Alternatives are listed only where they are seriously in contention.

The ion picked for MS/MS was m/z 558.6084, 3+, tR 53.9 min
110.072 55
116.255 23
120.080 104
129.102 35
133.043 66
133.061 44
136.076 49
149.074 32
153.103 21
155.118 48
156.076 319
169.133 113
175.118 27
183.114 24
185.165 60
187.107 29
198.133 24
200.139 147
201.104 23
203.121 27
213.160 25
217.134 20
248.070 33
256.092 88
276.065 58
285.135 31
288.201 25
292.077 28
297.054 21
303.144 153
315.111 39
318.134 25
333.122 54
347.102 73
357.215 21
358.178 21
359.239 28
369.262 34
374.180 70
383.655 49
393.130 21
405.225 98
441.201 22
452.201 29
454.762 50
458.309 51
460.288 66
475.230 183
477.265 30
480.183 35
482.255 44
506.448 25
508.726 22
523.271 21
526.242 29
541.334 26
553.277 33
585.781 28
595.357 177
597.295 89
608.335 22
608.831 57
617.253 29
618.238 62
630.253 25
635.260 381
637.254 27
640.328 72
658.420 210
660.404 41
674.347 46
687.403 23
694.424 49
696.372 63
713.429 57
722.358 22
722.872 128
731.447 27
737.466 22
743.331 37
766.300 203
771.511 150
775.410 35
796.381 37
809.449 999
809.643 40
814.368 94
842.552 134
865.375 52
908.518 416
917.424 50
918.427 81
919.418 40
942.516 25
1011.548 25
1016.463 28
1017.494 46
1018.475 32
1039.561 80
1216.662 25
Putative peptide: LVRPEVDVMC[Carbamidomethyl]TAFH [0.99]
Molecular formula: C73H116N20O21S2; Calculated mass: 1672.8065 Da; Error: -1.9 ppm; Matched intensity: 53%; Backbone bonds with an ion: 11 of 13; Protein's organism: Homo sapiens; Termini: one end was not made by the enzyme; Order not shown by the fragments: L1-V2, P4-E5
Identified fragments:
- Imm-H, 110.072
- Imm-F, 120.080
- Imm-C(cam), 133.043
- y1, 156.076
- a2, 185.165
- b2, 213.160
- y2-H2O, 285.135
- internal-MC[Carbamidomethyl], 292.077
- y2, 303.144
- internal-C[Carbamidomethyl]TA-H2O, 315.111
- y5++, 318.134
- internal-C[Carbamidomethyl]TA, 333.122
- b3, 369.262
- y3, 374.180
- y6++, 383.655
- b7++, 405.225
- internal-PEVD, 441.201
- b8++, 454.762
- y4, 475.230
- b5, 595.357
- y5-H2O, 617.253
- y5, 635.260
- b6, 694.424
- y6, 766.300
- b7, 809.449
- y7, 865.375
- b8, 908.518
- b9, 1039.561

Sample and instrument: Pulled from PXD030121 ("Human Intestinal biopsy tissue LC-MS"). The sample originates from Homo sapiens. The sample: material: colon biopsy tissue; clinical group: severe ulcerative colitis; treatment: none (no infliximab history). enzyme=trypsin. MS/MS on Orbitrap Exploris 480, fragmentation by HCD.